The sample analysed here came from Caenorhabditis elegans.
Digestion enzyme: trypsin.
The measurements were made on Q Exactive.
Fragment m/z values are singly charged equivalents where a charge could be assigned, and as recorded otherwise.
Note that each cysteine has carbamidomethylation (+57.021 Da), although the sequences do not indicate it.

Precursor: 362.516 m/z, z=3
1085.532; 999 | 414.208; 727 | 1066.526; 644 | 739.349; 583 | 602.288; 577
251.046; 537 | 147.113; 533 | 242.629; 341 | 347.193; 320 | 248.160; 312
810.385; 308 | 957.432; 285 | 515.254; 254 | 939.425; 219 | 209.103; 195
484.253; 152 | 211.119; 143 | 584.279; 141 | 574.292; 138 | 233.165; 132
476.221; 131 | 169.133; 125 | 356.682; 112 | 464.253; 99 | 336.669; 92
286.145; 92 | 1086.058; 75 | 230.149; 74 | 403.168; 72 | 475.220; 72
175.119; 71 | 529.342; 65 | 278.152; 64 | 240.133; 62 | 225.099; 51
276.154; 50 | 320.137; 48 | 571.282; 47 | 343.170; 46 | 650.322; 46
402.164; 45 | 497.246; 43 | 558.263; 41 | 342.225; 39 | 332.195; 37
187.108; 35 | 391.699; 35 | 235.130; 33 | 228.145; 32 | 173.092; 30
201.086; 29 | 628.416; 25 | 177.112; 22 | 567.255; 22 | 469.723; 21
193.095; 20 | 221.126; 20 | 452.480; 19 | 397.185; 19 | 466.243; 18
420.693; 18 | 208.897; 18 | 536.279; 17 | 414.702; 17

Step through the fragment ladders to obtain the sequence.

The precursor's neutral mass is 1084.526 Da, given m/z 362.516 and charge 3+.

Stepping through the y ions from the C-terminus, beginning from water plus a proton (19.018):
y1 147.113: +128.095 = K
y2 276.154: +129.041 = E
y3 347.193: +71.039 = A
y4 484.253: +137.060 = H
y5 571.282: +87.029 = S
Going from the last y ion to the whole peptide (MH+): 514.25 = an open gap

Stepping through the b ions from the N-terminus, beginning from a proton (1.007):
b2 228.145: +227.138 = a gap that could be A + R, or L/I + N, or Q + V
b? 414.208: +186.063 = a gap that could be W, or A + D, or E + G
b? 515.254: +101.046 = T
b? 602.288: +87.034 = S
b? 739.349: +137.061 = H
b? 810.385: +71.036 = A
b? 939.425: +129.040 = E
Step from the last b ion to MH+ less water: 128.10 = K

Combined: [227.138 Da][186.063 Da]TSHAEK. These steps give only the mass of each gap.

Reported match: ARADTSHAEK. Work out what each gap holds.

- AR: calculated 227.138, observed 227.138
- AD: calculated 186.064, observed 186.063
Peptide mass: 1084.526 Da (calculated).

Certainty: 99%
Peak assignments: 147.113 is y1; 173.092 is internal-AE-CO; 201.086 is internal-AE; 209.103 is internal-HA; 211.119 is b2-NH3; 225.099 is internal-SH; 228.145 is b2; 242.629 is y4^2+; 276.154 is y2; 286.145 is y5^2+; 336.669 is y6^2+; 343.170 is internal-RAD; 347.193 is y3; 397.185 is b4-NH3; 414.208 is b4; 420.693 is y8-H2O^2+; 466.243 is y4-H2O; 484.253 is y4; 497.246 is b5-H2O; 515.254 is b5; 571.282 is y5; 574.292 is a6; 584.279 is b6-H2O; 602.288 is b6; 739.349 is b7; 810.385 is b8; 939.425 is b9; 1085.532 is parent